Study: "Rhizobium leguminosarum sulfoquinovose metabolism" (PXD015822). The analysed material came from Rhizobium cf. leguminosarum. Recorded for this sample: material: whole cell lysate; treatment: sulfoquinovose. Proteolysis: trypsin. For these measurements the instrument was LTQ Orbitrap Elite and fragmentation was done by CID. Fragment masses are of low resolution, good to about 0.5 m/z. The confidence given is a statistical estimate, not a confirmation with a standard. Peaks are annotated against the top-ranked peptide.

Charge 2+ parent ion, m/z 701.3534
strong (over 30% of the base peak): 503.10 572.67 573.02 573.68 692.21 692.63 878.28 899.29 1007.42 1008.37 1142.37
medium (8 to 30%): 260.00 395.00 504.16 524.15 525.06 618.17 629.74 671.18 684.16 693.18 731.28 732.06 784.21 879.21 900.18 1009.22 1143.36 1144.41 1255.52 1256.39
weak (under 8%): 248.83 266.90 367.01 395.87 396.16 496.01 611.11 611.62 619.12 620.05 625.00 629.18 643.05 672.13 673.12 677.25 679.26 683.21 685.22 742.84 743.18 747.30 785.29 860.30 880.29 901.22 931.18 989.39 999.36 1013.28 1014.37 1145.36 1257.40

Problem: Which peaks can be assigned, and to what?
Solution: {"y(2) +IK": 260.00, "y(4) +NE": 503.10, "y(5) +D": 618.17, "y(6) +I": 731.28, "y(7) +F": 878.28, "y(8) +E": 1007.42, "y(9) +H": 1144.41, "y(9)^2": 572.67, "y(10)^2 +I": 629.74, "b(4)": 395.00, "b(5) +E": 524.15, "b(6) +F": 671.18, "b(7) +I": 784.21, "b(8) +D": 899.29, "b(9) +N": 1013.28, "b(10) +E": 1142.37, "b(11) +I": 1255.52, "y(7)-H2O": 860.30, "y(8)-H2O": 989.39, "a(4)": 367.01, "precursor-H2O^2": 692.63, "b(4) M+1": 395.87, "y(5) M+1": 619.12, "b(6) M+1": 672.13, "b(7) M+1": 785.29, "y(7) M+1": 879.21, "b(8) M+1": 900.18, "b(9) M+1": 1014.37, "b(10) M+1": 1143.36, "y(9) M+1": 1145.36}

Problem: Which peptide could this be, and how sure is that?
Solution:
1. SGIHEFIDNEIK	99%

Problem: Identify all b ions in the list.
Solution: b4, b5, b6, b7, b8, b9, b10 and b11.